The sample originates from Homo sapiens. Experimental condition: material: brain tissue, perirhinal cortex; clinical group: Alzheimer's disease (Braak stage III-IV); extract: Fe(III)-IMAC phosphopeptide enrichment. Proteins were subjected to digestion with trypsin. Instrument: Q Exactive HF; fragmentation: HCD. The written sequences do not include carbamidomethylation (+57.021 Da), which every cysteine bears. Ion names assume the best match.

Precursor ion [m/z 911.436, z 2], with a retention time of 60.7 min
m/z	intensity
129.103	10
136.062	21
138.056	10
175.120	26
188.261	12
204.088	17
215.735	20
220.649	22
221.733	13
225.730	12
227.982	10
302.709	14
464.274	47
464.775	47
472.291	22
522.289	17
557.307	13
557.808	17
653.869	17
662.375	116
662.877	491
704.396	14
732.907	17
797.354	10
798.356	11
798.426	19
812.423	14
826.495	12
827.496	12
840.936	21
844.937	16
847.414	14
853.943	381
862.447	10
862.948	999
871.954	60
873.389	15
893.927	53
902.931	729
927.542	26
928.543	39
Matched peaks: {"y1": 175.120, "y4": 472.291, "y7": 826.495, "y8": 927.542, "y8^2": 464.274, "y10^2": 557.307, "y12^2": 662.375, "b8-H3PO4": 797.354, "p-H3PO4^2": 862.447, "p-NH3^2": 902.931, "y8^2 13C": 464.775, "y10^2 13C": 557.808, "b8-H3PO4 13C": 798.356, "y7 13C": 827.496}
Call: EMGT[Phospho]PLADTPTRPVTR
P(correct): 90%
Modifications: phosphorylation on T4 | Intensity explained: 32% | From protein: Dihydropyrimidinase-related protein 5 (DPYSL5, Q9BPU6) | Measured neutral mass: 1820.857 Da